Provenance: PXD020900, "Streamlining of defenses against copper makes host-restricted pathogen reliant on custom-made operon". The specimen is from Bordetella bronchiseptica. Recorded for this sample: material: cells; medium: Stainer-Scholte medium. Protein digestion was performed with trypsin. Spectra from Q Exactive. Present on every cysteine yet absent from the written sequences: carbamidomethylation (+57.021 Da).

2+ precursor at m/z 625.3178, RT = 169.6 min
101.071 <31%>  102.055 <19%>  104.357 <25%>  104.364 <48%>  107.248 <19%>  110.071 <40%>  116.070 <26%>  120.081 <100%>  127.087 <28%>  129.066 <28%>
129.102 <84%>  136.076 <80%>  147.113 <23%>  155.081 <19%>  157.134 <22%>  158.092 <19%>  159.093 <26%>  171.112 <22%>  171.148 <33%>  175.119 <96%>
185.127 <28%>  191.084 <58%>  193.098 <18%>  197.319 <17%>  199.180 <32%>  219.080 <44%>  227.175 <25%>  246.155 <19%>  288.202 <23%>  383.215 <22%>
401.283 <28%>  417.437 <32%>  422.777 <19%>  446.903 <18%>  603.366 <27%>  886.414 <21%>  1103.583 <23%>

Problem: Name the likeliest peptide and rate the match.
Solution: M[+15.9949]AGELEAMILR (prob. 0.99)

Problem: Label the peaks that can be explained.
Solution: 102.055 imm(E), 155.081 b2-CH4SO, 158.092 y1-NH3, 175.119 y1, 191.084 a2, 219.080 b2, 288.202 y2, 401.283 y3, 603.366 y5

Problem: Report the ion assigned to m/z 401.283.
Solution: The peak at m/z 401.283 comes from y3, that is, the last 3 residues (ILR), charge 1+.